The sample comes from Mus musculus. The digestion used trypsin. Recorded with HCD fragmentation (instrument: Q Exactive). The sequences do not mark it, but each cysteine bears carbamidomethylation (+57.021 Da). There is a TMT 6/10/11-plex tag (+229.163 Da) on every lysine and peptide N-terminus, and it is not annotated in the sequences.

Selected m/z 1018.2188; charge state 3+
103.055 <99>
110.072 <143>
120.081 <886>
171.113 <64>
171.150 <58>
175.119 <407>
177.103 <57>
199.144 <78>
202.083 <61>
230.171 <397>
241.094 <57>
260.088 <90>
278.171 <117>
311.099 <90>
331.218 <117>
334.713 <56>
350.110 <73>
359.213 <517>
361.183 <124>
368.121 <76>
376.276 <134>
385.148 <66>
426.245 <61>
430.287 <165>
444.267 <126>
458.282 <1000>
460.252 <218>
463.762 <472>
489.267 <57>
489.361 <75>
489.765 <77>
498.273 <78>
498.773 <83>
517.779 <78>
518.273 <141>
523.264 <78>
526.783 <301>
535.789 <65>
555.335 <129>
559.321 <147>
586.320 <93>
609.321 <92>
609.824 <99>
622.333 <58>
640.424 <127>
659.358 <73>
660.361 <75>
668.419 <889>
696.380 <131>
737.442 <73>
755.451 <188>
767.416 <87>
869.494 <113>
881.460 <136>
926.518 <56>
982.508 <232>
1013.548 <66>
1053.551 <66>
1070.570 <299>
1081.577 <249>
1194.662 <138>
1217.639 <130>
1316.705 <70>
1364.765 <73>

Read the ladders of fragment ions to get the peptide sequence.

The precursor is at m/z 1018.2188, its charge is 3+, and its neutral mass is 3051.635 Da.

y series (read from the C-terminus; start 19.018, water plus a proton):
y1 175.119: +156.101 = R
y ion 361.183: +186.064 = perhaps W, or A + D, or E + G (order unknown)
y ion 460.252: +99.069 = V
y ion 559.321: +99.069 = V
y ion 696.380: +137.059 = H
y ion 767.416: +71.036 = A
y ion 881.460: +114.044 = N
y ion 982.508: +101.048 = T
y ion 1081.577: +99.069 = V
y ion 1194.662: +113.085 = L/I
y ion 1364.765: +170.103 = perhaps A + V, or G + L/I (order unknown)
The whole peptide (MH+) lies 1687.88 above the last y ion, matching a gap (residues unknown)

b ions in order from the N-terminus, measured from a proton (1.007):
b1 359.213: +358.206 = E with the terminal +229.16
b2 458.282: +99.069 = V
b3 555.335: +97.053 = P
b4 668.419: +113.084 = L/I
b5 755.451: +87.032 = S
b6 869.494: +114.043 = N
b7 926.518: +57.024 = G
b8 1013.548: +87.030 = S
b9 1070.570: +57.022 = G
b10 1217.639: +147.069 = F
b11 1316.705: +99.066 = V

The complement of y 1364.765 lies 372.18 from b 1316.705: a gap (residues unknown)

Sequence with mass gaps: EVPLSNGSGFV(372.18 Da)(170.103 Da)LVTNAHVV(186.064 Da)R. Leu and Ile weigh the same, so both are written L.

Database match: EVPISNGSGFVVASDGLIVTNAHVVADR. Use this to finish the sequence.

The gap of 372.18 is VASD, calculated 372.164.
The gap of 170.103 is GL, calculated 170.106.
The gap of 186.064 is AD, calculated 186.064.
Its calculated mass is 3051.619 Da, and the precursor gives 3051.635.

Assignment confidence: 99%
Fragment ions: 110.072 imm. H | 120.081 imm. F | 171.113 internal VA | 171.150 internal VV-CO | 175.119 y(1) | 199.144 internal VV | 202.083 internal SN | 230.171 cleaved tag | 260.088 internal SDG | 331.218 a(1) | 359.213 b(1) | 361.183 y(3) | 430.287 a(2) | 458.282 b(2) | 460.252 y(4) | 555.335 b(3) | 559.321 y(5) | 640.424 a(4) | 668.419 b(4) | 696.380 y(6) | 737.442 b(5)-H2O | 755.451 b(5) | 767.416 y(7) | 869.494 b(6) | 881.460 y(8) | 926.518 b(7) | 982.508 y(9) | 1013.548 b(8) | 1053.551 b(9)-NH3 | 1070.570 b(9) | 1081.577 y(10) | 1194.662 y(11) | 1217.639 b(10) | 1316.705 b(11) | 1364.765 y(13)